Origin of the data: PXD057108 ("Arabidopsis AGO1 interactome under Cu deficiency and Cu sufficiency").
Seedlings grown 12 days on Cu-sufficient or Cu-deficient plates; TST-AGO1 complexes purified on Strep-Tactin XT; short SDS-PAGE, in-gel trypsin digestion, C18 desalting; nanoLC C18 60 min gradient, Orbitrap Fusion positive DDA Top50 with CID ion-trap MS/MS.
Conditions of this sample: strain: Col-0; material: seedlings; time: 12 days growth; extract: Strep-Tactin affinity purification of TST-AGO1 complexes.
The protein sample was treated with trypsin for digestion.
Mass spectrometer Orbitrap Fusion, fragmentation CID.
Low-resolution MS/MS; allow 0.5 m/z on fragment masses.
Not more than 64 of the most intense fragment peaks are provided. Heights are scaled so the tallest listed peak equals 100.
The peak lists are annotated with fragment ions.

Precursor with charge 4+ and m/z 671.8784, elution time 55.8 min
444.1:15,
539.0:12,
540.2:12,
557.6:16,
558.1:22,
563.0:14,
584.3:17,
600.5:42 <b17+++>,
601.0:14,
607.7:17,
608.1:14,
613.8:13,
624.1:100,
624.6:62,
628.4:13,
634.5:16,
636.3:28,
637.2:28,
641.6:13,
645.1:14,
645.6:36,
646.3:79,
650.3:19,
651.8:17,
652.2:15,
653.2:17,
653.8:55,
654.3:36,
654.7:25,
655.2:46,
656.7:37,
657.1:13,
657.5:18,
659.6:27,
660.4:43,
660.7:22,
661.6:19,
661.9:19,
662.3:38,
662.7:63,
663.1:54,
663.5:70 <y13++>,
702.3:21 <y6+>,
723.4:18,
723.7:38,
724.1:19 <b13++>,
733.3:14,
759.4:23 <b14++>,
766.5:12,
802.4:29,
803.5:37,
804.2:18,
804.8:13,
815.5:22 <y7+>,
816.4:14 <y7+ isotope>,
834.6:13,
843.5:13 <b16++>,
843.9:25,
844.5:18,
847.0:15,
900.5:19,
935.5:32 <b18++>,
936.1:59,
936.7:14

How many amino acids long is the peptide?
It has 25 residues.

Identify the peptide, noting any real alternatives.
KLESSLKLYAPESAPALALNAQIEK
Confidence: 95%

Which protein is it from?
Photosystem I reaction center subunit III, chloroplastic (PSAF, Q9SHE8), residues 91 to 115; number of other genes with the same peptide: 1.